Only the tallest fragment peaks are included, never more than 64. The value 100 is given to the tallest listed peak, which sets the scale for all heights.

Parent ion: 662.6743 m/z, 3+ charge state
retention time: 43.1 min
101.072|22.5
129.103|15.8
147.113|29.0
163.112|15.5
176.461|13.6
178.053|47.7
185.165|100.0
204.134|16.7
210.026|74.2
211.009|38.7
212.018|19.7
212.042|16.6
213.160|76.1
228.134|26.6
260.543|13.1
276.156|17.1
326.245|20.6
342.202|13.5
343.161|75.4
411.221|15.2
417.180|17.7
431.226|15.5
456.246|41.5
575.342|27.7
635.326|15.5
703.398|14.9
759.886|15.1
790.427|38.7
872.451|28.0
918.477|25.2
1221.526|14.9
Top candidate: LNDLIQQNEQSQSLVEK [firm, 99%]
Chemical formula: C83H140N24O32 | Precursor error: -2.8 ppm | Share of listed intensity explained: 38% | Bonds covered: 9 of 16 | Order not fixed by the main ion series: L1-N2, I5-E9, S13-V15
Ion assignments: b3 (343.16) | b4 (456.25) | y7 (790.43) | y1 (147.11) | y5 (575.34) | b2 (228.13) | y8 (918.48) | Q immonium (101.07) | y2 (276.16) | y1-H2O (129.10) | y6 (703.40) | DLI internal (342.20)

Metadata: The proteins were cleaved with trypsin. Spectra were acquired by HCD fragmentation; the instrument was Q Exactive.